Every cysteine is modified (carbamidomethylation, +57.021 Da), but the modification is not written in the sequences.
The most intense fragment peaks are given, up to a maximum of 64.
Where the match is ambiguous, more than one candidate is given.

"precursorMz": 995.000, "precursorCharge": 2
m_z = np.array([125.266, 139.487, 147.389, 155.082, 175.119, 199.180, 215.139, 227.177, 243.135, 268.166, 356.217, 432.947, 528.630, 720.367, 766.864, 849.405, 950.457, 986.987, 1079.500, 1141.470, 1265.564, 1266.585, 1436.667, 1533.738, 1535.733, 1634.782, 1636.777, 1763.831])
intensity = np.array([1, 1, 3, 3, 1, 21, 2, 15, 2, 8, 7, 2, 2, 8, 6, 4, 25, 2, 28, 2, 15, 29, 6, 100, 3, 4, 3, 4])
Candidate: IIETPGLWETEGSSSNIR
Est. probability: 99%
Modifications: none
Chemical formula: C86H137N23O31
Theoretical neutral mass: 1987.9851 Da
Explained intensity: 47%
Cleavages seen: 9 of 17
Precursor neutral mass: 1987.985 Da
Fragment annotation: 175.12 (y1), 720.37 (y7), 849.41 (y8), 950.46 (y9), 1079.50 (y10), 1265.56 (y11), 766.86 (y14 2+), 227.18 (b2), 356.22 (b3), 199.18 (a2), 155.08 (int. PG), 215.14 (int. IE-CO), 243.14 (int. IE), 268.17 (int. PGL)

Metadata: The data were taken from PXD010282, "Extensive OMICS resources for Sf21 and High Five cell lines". Organisms in this study: Spodoptera frugiperda and Trichoplusia ni. Conditions of this sample: strain: High Five; material: cells; extract: tryptic peptides, high pH reversed-phase prefractionated; method: MaxQuant Andromeda peak list, HCD FTMS. Enzyme: trypsin. Multiply charged fragments may be listed at their singly charged m/z, since the data were charge-deconvoluted.